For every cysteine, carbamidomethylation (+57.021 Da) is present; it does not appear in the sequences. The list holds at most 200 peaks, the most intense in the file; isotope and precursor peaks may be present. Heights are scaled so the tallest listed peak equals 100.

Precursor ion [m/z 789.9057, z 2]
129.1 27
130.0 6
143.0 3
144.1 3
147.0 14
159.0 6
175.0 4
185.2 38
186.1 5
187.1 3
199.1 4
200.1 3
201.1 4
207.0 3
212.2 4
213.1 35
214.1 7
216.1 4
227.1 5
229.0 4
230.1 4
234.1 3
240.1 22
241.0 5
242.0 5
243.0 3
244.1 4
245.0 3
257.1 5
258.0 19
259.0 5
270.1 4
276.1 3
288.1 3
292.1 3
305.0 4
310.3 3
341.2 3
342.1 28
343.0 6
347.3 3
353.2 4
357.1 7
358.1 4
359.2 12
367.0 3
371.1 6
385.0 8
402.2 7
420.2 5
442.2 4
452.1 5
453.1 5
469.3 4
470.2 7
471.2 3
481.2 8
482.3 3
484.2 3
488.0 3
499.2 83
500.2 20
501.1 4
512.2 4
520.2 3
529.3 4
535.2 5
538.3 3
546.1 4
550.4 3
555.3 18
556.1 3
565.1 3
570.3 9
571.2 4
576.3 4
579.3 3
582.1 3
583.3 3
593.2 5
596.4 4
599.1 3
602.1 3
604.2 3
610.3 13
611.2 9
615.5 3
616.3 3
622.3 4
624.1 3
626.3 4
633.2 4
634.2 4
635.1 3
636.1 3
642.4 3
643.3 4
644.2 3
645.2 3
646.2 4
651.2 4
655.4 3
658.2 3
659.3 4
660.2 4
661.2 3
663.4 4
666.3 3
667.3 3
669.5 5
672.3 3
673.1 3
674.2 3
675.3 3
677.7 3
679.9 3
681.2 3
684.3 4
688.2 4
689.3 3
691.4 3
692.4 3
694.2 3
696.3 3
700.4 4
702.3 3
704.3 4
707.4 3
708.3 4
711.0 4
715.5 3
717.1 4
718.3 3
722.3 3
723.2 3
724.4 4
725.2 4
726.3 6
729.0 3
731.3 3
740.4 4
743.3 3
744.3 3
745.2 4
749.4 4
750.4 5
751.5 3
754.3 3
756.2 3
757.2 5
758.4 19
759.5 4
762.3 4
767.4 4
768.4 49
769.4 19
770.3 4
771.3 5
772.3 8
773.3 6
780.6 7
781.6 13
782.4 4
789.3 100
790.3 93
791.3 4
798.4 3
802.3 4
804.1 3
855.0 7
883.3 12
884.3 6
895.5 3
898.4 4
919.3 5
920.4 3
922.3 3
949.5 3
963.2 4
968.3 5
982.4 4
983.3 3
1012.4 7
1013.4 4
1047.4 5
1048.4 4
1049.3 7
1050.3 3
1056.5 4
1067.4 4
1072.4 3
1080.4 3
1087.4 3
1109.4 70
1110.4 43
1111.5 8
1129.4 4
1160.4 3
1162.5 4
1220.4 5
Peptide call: LVEQPEDPTAPPSAK
Estimated confidence: 0.99
Alternatives: -
Modified residues: none; Formula: C69H111N17O25; Calculated mass: 1577.7937 Da; Error: +2.0 ppm; Intensity explained: 37%; Cleavages seen: 10 of 14; From protein: Glucosamine-6-phosphate isomerase (A0A913XXM3); Position in protein: 265-279; Species: Exaiptasia diaphana; Residues whose order the peaks leave open: L1-V2, P8-T9, P12-A14
Matched peaks: y5 499.2, y11 1109.4, y8 768.4, y11 iso1 1110.4, a2 185.2, b2 213.1, b3 342.1, y1-H2O 129.1, y5 iso1 500.2, y8 iso1 769.4, y11^2 555.3, y1 147.0, y12-H2O^2 610.3, y9 883.3, y6 570.3, y5-H2O 481.2, y8^2 385.0, y10 1012.4, p-H2O^2 780.6, y4 402.2, b4 470.2, y9 iso1 884.3, y8-H2O 750.4, y6 iso1 571.2, y10 iso1 1013.4, b6 696.3, b11-NH3 1160.4

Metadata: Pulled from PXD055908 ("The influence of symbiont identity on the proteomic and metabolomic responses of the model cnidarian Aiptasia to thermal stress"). Sample species: Exaiptasia diaphana. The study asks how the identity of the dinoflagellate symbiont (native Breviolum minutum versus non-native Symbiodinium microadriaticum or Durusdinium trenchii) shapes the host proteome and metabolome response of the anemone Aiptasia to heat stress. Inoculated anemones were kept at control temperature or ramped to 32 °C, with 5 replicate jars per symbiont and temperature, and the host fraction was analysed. Sample conditions: material: host tissue fraction (symbionts removed). Proteolysis: trypsin. Instrument: Orbitrap Fusion Lumos, HCD. Expect fragment mass errors of up to 0.5 m/z.